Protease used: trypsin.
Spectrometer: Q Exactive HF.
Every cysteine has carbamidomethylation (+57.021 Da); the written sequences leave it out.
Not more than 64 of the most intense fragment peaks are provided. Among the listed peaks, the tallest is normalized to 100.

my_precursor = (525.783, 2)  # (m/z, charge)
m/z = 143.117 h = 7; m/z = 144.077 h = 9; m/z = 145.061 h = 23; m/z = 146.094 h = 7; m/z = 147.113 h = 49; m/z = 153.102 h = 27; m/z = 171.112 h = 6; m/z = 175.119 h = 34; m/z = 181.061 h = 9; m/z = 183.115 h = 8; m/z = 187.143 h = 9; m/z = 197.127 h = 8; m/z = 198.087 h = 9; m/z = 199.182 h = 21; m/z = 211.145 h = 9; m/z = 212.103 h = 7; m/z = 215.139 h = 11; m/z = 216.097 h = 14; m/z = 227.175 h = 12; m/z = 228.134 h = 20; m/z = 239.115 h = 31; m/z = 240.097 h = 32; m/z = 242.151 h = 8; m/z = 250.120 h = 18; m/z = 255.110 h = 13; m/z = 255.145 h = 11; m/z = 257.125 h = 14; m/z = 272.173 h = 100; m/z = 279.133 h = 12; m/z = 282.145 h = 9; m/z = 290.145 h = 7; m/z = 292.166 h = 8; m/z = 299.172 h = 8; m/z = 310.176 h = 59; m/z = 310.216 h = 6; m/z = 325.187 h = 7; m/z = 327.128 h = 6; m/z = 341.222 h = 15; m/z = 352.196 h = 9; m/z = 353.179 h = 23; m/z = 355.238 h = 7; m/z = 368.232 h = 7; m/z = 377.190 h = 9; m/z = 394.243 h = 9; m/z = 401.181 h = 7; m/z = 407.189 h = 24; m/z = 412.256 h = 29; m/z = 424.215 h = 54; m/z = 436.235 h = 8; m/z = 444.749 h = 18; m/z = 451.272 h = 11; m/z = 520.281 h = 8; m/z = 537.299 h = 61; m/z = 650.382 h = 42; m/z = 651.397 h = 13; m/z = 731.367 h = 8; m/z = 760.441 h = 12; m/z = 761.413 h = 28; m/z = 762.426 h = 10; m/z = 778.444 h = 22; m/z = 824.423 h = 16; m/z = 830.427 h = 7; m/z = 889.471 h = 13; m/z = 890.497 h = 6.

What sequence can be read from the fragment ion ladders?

A neutral mass of 1049.551 Da follows from the precursor at m/z 525.783 with charge 2+.

The y-ion series, read from the C-terminus, with a start of 19.018 (water plus a proton):
y1 147.113: +128.095 = K
y2 310.176: +163.063 = Y
y3 424.215: +114.039 = N
y4 537.299: +113.084 = L/I
y5 650.382: +113.083 = L/I
y6 778.444: +128.062 = Q
Gap between the last y ion and the whole peptide (MH+): 272.11 = an open gap

b ions in order from the N-terminus, measured from a proton (1.007):
b2 145.061: +144.054 = a gap that may be G + S (this step gives no order)
b4 401.181: +256.120 = possibly Q + Q

From b 145.061, y 778.444 and the neutral mass: 128.06 = Q

These singly charged ions give only part of the sequence: [144.054 Da]QQLLNYK. Leu and Ile weigh the same, so both are written L.

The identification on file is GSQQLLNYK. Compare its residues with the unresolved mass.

GS weighs 144.053, for the gap of 144.054.
Peptide mass: 1049.551 Da (calculated).

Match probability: 99%
Fragment matches: y4 537.30, y2 310.18, y3 424.22, y1 147.11, y5 650.38, y6-NH3 761.41, y3-NH3 407.19, b2 145.06, y6 778.44, y7-NH3 889.47, b3-H2O 255.11, y4-NH3 520.28, y2-H2O 292.17, b4 401.18